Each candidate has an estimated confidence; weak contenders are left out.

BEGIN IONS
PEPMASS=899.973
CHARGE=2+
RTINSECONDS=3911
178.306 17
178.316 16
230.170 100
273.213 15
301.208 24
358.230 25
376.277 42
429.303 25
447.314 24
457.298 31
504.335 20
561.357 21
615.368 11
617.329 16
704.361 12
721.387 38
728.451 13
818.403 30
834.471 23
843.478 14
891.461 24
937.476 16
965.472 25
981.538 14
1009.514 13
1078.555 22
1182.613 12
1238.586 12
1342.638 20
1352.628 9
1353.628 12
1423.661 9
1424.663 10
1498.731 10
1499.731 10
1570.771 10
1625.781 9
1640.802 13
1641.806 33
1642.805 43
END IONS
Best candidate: (tmt)-AGVC(cam)SNFLC(cam)NAK(tmt)
Chance of being right: 99%
PTMs: a TMT 6/10/11-plex tag on the N-terminus, carbamidomethylation on C4, carbamidomethylation on C9 and a TMT 6/10/11-plex tag on K12 | Chemical formula: C71[13C]8H129N19[15N]2O22S2 | Calculated mass: 1797.9272 Da | Bond coverage: 11 of 11 | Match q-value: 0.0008
Peaks accounted for: cleaved tag at 230.170, y1 at 376.277, y4 at 721.387, b3 at 457.298, b6 at 818.403, b7 at 965.472, b2 at 358.230, a3 at 429.303, b1 at 301.208, y2 at 447.314, parent-17^2 at 891.461, y5 at 834.471, b8 at 1078.555, y3 at 561.357, y9 at 1342.638, b4 at 617.329, a7 at 937.476, a1 at 273.213, y6 at 981.538, y8 at 1182.613, b5 at 704.361, b10 isotope at 1353.628, b9 at 1238.586, y11 isotope at 1499.731, y11 at 1498.731, b11 isotope at 1424.663, b10 at 1352.628, b11 at 1423.661

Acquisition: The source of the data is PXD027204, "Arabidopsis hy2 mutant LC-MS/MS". The analysed material came from Arabidopsis thaliana. Sample details: strain: Col-4; material: seedlings; genotype: wild type; medium: half-strength Murashige and Skoog, 1% sucrose, agar; fraction: 5. Digestion protease: trypsin. Setup: Orbitrap Fusion Lumos, HCD.